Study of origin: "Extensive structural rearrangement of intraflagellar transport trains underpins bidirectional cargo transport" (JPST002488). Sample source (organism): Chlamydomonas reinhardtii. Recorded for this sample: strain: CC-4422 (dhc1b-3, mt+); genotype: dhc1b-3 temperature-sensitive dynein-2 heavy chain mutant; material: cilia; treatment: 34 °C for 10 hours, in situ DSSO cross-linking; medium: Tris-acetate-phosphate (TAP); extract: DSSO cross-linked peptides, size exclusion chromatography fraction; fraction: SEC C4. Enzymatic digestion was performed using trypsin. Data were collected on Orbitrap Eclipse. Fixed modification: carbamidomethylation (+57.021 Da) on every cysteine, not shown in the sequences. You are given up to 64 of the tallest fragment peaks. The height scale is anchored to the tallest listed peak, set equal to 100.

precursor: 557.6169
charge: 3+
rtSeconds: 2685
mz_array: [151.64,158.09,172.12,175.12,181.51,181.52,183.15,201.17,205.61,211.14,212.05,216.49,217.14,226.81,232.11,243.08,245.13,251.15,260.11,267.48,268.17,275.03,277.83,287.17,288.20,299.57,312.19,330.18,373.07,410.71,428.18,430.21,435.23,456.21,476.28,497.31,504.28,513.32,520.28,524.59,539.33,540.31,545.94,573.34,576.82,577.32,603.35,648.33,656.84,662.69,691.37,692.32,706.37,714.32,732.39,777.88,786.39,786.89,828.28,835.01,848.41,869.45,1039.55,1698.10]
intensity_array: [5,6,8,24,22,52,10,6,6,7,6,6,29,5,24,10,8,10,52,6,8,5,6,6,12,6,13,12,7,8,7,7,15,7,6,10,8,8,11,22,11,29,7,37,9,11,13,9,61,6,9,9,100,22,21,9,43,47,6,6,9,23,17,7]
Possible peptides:
1. VCVCLGLHEVSELR [0.99]
Elemental formula: C70H119N21O22S2 | Monoisotopic mass: 1669.8280 Da | Precursor error: +0.5 ppm | Share of listed intensity explained: 56% | Backbone bonds with an ion: 11 of 13 | From protein: Uncharacterized protein (CHLRE_16g654800v5, A0A2K3CT47) | Residues: 441-454 | Precursor neutral mass: 1669.829 Da | Order taken from the database: G6-L7, S11-E12
Peak identities:
- y1-NH3, 158.09
- y1, 175.12
- a2, 232.11
- internal LH, 251.15
- b2, 260.11
- y2, 288.20
- internal VCLG, 430.21
- y7²⁺, 435.23
- y4, 504.28
- y9²⁺, 520.28
- y13³⁺, 524.59
- y10²⁺, 576.82
- y10²⁺+i, 577.32
- y5, 603.35
- y11-NH3²⁺, 648.33
- y11²⁺, 656.84
- b12²⁺, 692.32
- y12²⁺, 706.37
- y6, 732.39
- y13-NH3²⁺, 777.88
- y13²⁺, 786.39
- y13²⁺+i, 786.89
- y7, 869.45
- y9, 1039.55